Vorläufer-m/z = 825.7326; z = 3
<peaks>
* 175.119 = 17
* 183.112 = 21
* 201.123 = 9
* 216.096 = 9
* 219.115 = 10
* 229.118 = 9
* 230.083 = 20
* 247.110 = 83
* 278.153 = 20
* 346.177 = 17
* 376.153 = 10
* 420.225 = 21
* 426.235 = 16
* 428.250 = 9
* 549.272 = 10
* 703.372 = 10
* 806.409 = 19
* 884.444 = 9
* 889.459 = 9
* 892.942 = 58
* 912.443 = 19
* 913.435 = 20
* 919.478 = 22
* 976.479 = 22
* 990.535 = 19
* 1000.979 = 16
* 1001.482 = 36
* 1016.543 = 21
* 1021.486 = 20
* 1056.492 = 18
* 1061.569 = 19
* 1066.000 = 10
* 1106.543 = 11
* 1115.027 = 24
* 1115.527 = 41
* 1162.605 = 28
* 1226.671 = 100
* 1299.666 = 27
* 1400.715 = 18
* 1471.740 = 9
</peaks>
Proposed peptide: VM[+15.9949]VESEPTDATHTAALSAVEAAMK (confidence 0.99)
Mods: oxidation on M2
Calculated monoisotopic mass: 2474.1669 Da
Mass error: +3.7 ppm
Share of listed intensity explained: 66%
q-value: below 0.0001
From protein: Pyruvate kinase (MEDL_68275, A0A8S3VRA1)
Organism: Mytilus edulis
Annotated peaks:
<peaks>
* 175.119 = 17 = ?
* 183.112 = 21 = b2-CH4SO
* 201.123 = 9 = internal-LS
* 216.096 = 9 = ?
* 219.115 = 10 = a2
* 229.118 = 9 = internal-VE
* 230.083 = 20 = ?
* 247.110 = 83 = b2
* 278.153 = 20 = y2
* 346.177 = 17 = b3
* 376.153 = 10 = internal-M[+15.9949]VE
* 420.225 = 21 = y4
* 426.235 = 16 = ?
* 428.250 = 9 = ?
* 549.272 = 10 = y5
* 703.372 = 10 = ?
* 806.409 = 19 = y8
* 884.444 = 9 = y18-NH3(2+)
* 889.459 = 9 = ?
* 892.942 = 58 = y18(2+)
* 912.443 = 19 = ?
* 913.435 = 20 = ?
* 919.478 = 22 = y9
* 976.479 = 22 = ?
* 990.535 = 19 = y10
* 1000.979 = 16 = y20(2+)
* 1001.482 = 36 = y20(2+) isotope
* 1016.543 = 21 = ?
* 1021.486 = 20 = ?
* 1056.492 = 18 = y21-H2O(2+)
* 1061.569 = 19 = y11
* 1066.000 = 10 = ?
* 1106.543 = 11 = y22-NH3(2+)
* 1115.027 = 24 = y22(2+)
* 1115.527 = 41 = y22(2+) isotope
* 1162.605 = 28 = y12
* 1226.671 = 100 = ?
* 1299.666 = 27 = y13
* 1400.715 = 18 = y14
* 1471.740 = 9 = y15
</peaks>

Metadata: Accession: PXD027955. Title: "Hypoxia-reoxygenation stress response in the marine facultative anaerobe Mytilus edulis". Sample source (organism): Mytilus edulis. Recorded for this sample: material: digestive gland mitochondria; extract: phosphoprotein enrichment; treatment: normoxic control. Protein digestion was performed with trypsin. Spectra were acquired on Q Exactive.